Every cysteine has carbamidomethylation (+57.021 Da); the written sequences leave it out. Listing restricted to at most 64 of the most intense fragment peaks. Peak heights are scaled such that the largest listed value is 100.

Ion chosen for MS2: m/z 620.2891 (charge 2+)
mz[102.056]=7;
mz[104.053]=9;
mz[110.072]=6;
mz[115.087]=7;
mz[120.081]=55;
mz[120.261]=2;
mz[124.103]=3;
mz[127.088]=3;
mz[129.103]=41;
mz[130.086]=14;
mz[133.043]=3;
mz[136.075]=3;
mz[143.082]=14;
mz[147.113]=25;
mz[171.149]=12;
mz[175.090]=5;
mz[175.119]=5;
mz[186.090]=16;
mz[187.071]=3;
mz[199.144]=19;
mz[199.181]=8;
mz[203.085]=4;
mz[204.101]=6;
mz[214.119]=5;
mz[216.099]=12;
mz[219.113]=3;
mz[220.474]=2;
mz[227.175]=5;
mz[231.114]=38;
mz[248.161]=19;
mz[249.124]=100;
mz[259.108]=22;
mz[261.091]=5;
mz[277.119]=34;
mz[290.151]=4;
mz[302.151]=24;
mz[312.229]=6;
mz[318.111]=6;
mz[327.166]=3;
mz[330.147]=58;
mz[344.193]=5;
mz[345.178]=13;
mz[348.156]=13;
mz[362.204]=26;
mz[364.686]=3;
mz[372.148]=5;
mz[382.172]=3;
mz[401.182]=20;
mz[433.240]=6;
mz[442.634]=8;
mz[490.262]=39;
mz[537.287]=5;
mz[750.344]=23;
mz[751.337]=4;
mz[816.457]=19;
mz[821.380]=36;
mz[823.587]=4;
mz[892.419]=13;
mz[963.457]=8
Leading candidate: EFAAAMEGANTK (confidence 99%)
Modifications: none
Molecular formula: C52H82N14O19S
Calculated mass: 1238.5601 Da
Precursor error: +2.8 ppm
Intensity explained: 76%
Bond coverage: 9 of 11
Fragment ions: 102.056: a1 | 104.053: imm M | 115.087: internal AA-CO | 120.081: imm F | 129.103: y1-H2O | 130.086: y1-NH3 | 143.082: internal AA | 147.113: y1 | 175.090: internal AM-CO | 187.071: internal EG | 203.085: internal AM | 214.119: internal AAA | 216.099: internal NT | 219.113: internal FA | 248.161: y2 | 249.124: a2 | 259.108: b2-H2O | 261.091: internal ME | 277.119: b2 | 290.151: internal FAA | 318.111: internal MEG | 330.147: b3-H2O | 344.193: y3-H2O | 345.178: y3-NH3 | 348.156: b3 | 362.204: y3 | 372.148: internal EGAN | 401.182: b4-H2O | 433.240: y4 | 490.262: y5 | 750.344: y7 | 821.380: y8 | 892.419: y9 | 963.457: y10

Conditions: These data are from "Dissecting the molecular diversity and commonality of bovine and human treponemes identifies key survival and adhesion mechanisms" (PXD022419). The sample: material: cell pellet. Proteins were digested with trypsin. Instrument = Q Exactive.